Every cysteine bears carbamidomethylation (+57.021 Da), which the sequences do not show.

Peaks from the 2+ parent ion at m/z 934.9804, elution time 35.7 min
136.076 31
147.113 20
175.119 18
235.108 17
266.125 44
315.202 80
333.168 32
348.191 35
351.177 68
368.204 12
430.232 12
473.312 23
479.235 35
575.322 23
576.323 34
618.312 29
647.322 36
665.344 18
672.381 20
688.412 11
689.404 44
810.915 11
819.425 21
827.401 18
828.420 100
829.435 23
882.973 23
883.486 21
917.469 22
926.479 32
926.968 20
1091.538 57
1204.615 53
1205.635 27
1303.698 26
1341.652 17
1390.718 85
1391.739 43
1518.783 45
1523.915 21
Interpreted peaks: 147.113 (y1) | 266.125 (internal HQ) | 315.202 (y3) | 333.168 (b3-H2O) | 351.177 (b3) | 430.232 (y4) | 479.235 (b4) | 618.312 (y6) | 647.322 (b6-H2O) | 665.344 (b6) | 819.425 (y15-H2O++) | 828.420 (y15++) | 917.469 (y8) | 926.479 (p-NH3++) | 1091.538 (y10) | 1204.615 (y11) | 1303.698 (y12) | 1390.718 (y13) | 1518.783 (y14)
Shortlist:
  NVHQSVISSWLSTDPAK (confidence 99%)
Calculated mass: 1867.9428 Da; Precursor error: +1.8 ppm; Share of listed intensity explained: 62%; Backbone bonds with an ion: 11 of 16; Species: Homo sapiens; Precursor neutral mass: 1867.946 Da

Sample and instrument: Sample organism: Homo sapiens. How were the ions fragmented? By HCD.